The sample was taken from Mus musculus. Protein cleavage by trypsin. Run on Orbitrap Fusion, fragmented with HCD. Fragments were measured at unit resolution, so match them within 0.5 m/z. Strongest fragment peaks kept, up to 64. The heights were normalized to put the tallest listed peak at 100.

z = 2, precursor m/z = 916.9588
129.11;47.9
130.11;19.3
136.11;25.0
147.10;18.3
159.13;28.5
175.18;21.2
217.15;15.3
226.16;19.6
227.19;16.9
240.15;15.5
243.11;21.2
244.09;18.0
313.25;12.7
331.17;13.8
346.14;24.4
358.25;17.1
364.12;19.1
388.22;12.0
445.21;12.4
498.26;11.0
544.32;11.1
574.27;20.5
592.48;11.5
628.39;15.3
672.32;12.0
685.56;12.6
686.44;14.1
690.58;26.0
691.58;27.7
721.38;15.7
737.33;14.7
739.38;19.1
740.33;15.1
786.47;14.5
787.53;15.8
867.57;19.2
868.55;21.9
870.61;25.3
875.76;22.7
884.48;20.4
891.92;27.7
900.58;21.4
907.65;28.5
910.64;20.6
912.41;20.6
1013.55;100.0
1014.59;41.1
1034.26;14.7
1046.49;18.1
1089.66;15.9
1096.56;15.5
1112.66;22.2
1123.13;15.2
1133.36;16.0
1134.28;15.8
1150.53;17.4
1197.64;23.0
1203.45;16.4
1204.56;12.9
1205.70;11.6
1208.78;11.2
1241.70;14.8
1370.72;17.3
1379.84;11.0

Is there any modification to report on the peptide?
No modification to report.

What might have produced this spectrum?
ESFVEEVPHIEYVQK (very strong, 99%)

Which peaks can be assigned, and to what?
147.10 y1, 1013.55 y8, 1112.66 y9, 1241.70 y10, 1370.72 y11, 217.15 b2, 364.12 b3, 592.48 b5, 721.38 b6, 129.11 y1-H2O, 346.14 b3-H2O, 445.21 b4-H2O, 574.27 b5-H2O, 136.11 imm. Y, 1014.59 y8+i

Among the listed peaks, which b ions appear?
b2, b3, b5 and b6.

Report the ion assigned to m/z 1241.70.
That peak, m/z 1241.70, is y10: the last 10 residues (EVPHIEYVQK), charge 1+.

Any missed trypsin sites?
Missed cleavages: none.